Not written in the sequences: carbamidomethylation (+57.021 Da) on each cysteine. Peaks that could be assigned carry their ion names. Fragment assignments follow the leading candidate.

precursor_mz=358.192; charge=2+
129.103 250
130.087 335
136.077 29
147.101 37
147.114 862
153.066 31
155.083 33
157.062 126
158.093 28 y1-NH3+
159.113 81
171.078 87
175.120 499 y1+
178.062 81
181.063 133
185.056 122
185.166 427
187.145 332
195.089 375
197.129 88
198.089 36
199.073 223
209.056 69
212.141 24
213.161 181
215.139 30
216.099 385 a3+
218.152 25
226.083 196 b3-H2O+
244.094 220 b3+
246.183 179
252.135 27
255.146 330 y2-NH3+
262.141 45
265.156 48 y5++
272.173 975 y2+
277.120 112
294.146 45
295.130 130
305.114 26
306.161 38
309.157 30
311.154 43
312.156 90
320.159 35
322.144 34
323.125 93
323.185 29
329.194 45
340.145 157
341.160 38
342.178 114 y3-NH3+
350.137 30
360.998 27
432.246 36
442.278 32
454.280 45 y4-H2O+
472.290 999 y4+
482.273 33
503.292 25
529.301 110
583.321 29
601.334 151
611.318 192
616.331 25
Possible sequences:
1. EGGISPR (confidence 80%)
Observed mass: 714.369 Da

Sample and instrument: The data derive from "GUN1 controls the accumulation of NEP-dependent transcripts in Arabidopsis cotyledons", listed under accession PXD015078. Sample organism: Arabidopsis thaliana. Recorded for this sample: strain: Col-0; genotype: wild type; material: seedlings (cotyledons); treatment: lincomycin; time: 6 days after sowing; extract: soluble protein fraction. The protease used was trypsin. Instrument for these spectra: Q Exactive.